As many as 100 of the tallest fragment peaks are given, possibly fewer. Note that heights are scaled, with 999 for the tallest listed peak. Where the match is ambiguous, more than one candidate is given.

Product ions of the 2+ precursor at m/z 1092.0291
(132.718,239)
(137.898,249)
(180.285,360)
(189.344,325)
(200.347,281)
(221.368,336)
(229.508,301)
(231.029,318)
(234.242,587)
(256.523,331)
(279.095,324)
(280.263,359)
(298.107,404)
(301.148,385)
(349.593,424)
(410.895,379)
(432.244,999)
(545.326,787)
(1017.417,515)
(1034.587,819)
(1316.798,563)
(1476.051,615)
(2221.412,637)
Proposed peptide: DYTGDDVNVDNLFAVILGDK
P(correct): 0.60
Measured neutral mass: 2182.044 Da
Marked peaks: b2 279.095, y3-H2O 301.148, y4 432.244, y5 545.326

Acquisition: The sample was prepared from Arabidopsis thaliana. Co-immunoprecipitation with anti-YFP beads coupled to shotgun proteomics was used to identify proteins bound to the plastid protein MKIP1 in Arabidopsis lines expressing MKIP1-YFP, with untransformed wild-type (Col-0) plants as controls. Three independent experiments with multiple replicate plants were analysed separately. Recorded for this sample: strain: Col-0; extract: anti-YFP co-immunoprecipitate. Digestion of the proteins employed trypsin. What were the spectra measured on? Q Exactive. Fragment m/z values are singly charged equivalents where a charge could be assigned, and as recorded otherwise.